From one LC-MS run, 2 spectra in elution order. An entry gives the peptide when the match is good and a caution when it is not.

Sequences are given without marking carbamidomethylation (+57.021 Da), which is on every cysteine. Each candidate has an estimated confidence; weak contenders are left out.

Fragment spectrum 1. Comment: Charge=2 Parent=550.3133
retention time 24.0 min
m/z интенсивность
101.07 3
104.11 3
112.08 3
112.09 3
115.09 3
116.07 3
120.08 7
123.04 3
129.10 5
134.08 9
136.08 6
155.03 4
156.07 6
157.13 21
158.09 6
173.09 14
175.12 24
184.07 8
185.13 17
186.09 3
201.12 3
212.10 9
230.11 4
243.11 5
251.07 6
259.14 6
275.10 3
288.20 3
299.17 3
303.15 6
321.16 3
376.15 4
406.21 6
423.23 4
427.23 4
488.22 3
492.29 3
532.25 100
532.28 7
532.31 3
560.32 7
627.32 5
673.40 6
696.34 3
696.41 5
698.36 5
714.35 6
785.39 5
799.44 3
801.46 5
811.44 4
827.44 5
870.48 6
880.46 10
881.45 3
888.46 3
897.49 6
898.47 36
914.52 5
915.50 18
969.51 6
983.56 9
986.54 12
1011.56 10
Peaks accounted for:
y5	560.32
y6 +I	673.40
y7 +Q	801.46
y8 +N	915.50
y9 +A	986.54
b2 +IA	185.13
b3 +N	299.17
b4 +Q	427.23
b6 +IR	696.41
b8 +NS	897.49
y8-NH3	898.47
y9-NH3	969.51
b8-NH3	880.46
a2	157.13
immonium Q	101.07
immonium R-NH3	112.09
Peptide call: IANQIRNSIA
Assignment confidence: secure, 99%
Molecular formula: C46H82N16O15
Observed mass: 1098.612 Da
Peptide ends: one end was not made by the enzyme

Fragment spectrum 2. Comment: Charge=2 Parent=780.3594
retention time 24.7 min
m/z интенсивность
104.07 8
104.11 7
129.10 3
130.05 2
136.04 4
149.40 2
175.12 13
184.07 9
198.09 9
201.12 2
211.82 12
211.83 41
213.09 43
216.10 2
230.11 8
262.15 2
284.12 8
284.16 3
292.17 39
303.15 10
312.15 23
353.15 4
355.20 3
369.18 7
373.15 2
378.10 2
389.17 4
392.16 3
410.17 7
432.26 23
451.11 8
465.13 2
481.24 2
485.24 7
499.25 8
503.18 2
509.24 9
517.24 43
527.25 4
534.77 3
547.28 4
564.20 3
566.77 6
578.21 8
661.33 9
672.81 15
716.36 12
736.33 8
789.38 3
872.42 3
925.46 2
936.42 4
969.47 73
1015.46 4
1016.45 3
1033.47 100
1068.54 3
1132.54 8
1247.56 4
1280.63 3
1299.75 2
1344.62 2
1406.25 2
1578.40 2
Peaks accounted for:
y1 +R	175.12
y4 +GSL	432.26
y5 +D	547.28
y6 +N	661.33
y7 +Q	789.38
y8 +M[Oxidation]	936.42
y9 +P	1033.47
y9^2+	517.24
y10 +V	1132.54
y10^2+	566.77
y11 +D	1247.56
y12 +P	1344.62
y12^2+	672.81
b3 +GSA	216.10
b6 +PDV	527.25
y8-CH4SO	872.42
y9-CH4SO	969.47
y9-H2O	1015.46
y9-NH3	1016.45
y9-CH4SO^2+	485.24
y10-CH4SO	1068.54
y10-CH4SO^2+	534.77
y12-CH4SO	1280.63
b3-H2O	198.09
b5-H2O	410.17
b6-H2O	509.24
a6	499.25
internal SL	201.12
internal PD	213.09
internal APD	284.12
internal PDV	312.15
internal PM[Oxidation]Q	373.15
Peptide call: GSAPDVPM[Oxidation]QNDGSLR
Assignment confidence: favoured, 75%
Observed mass: 1558.704 Da

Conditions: Sample details: material: paint reconstruction (mock-up). Digested with trypsin. Precursor fragmentation: HCD.